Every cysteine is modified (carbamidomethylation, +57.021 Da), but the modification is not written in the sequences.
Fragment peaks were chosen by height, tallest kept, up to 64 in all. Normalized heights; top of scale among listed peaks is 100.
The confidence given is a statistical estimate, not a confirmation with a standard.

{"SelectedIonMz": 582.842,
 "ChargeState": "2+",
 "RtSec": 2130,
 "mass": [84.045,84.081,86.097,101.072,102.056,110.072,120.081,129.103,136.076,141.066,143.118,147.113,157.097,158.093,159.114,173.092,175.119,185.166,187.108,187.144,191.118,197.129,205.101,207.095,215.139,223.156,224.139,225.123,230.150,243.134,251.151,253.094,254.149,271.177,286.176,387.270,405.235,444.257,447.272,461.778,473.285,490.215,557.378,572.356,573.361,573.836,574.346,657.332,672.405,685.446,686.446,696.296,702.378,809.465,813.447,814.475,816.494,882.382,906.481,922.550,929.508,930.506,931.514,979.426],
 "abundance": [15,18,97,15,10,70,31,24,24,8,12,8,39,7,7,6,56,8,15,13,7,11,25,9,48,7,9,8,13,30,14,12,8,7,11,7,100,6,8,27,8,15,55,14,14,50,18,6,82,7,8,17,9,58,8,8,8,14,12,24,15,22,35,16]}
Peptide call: ELLHDGLVLR
Match confidence: 99%
Other candidates: n/a
Formula: C52H89N15O15
Explained intensity: 57%
Backbone bonds with an ion: 6 of 9
Residues whose order the peaks leave open: E1-L2, G6-L7, V8-L9
What each peak is: imm(E-H2O) (84.045), imm(L/I) (86.097), a1 (102.056), imm(H) (110.072), y1-NH3 (158.093), y1 (175.119), a2 (215.139), LH-CO internal (223.156), b2-H2O (225.123), b2 (243.134), LH internal (251.151), HD internal (253.094), y2-NH3 (271.177), y3 (387.270), y7(2+) (405.235), y8(2+) (461.778), y5 (557.378), p-H2O(2+) (573.836), y6 (672.405), y7 (809.465), y8 (922.550)

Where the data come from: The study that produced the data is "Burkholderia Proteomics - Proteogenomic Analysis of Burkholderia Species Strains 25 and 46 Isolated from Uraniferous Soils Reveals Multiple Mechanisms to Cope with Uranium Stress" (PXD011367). The sample was prepared from Burkholderia sp. H5.7(2011). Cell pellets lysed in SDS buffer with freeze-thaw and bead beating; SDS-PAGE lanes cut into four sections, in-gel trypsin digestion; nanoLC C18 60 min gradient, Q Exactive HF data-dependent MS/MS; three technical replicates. Sample conditions: strain: SRS-46; genome: SAMN08567954; material: cells; treatment: untreated (no uranium); dose: 0 µM uranium; time: 1 day; medium: 4 M medium with 0.04% yeast extract. Peptides were produced with trypsin as the protease.